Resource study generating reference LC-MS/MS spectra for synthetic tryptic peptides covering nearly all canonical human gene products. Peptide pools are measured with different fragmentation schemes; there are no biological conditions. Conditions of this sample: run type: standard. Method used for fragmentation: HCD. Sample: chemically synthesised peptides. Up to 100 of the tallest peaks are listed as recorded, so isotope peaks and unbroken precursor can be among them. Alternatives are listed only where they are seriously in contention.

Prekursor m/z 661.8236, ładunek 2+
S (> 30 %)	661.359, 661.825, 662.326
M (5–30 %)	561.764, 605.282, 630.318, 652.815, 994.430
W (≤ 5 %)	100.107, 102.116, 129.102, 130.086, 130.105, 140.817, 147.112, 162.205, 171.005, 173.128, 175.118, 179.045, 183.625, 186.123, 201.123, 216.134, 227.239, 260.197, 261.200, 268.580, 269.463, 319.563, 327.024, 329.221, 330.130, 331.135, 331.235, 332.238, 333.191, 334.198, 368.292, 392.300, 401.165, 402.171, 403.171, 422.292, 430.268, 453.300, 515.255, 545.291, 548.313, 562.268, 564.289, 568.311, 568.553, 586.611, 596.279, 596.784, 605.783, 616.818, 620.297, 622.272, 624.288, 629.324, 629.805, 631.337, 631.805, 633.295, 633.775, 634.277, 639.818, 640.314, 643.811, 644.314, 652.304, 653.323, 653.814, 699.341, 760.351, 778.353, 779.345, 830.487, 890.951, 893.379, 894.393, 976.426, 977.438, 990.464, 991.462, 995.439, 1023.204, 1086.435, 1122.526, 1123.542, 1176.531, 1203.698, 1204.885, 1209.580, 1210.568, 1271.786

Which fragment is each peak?
129.102	y1-H2O+
130.086	y1-NH3+
130.105	y1-H2O+ iso1
147.112	y1+
173.128	a2+
201.123	b2+
216.134	internal SK
329.221	b3+
333.191	y2+
334.198	y2+ iso1
430.268	b4+
545.291	b5+
561.764	y9++
562.268	y9++ iso1
596.279	y10-H2O++
596.784	y10-H2O++ iso1
605.282	y10++
605.783	y10++ iso1
622.272	y4+
652.815	p-H2O++
661.825	p++
760.351	y6-H2O+
778.353	y6+
893.379	y7+
976.426	y8-H2O+
977.438	y8-H2O+ iso1
990.464	b9+
991.462	b9+ iso1
994.430	y8+
995.439	y8+ iso1
1122.526	y9+
1176.531	b10+

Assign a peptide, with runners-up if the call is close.
ISKTDGVC(+57.02)EWK (prob. 99%)

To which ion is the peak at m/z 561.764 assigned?
The signal at m/z 561.764 corresponds to y9++, namely the last 9 residues (KTDGVCEWK), charge 2+.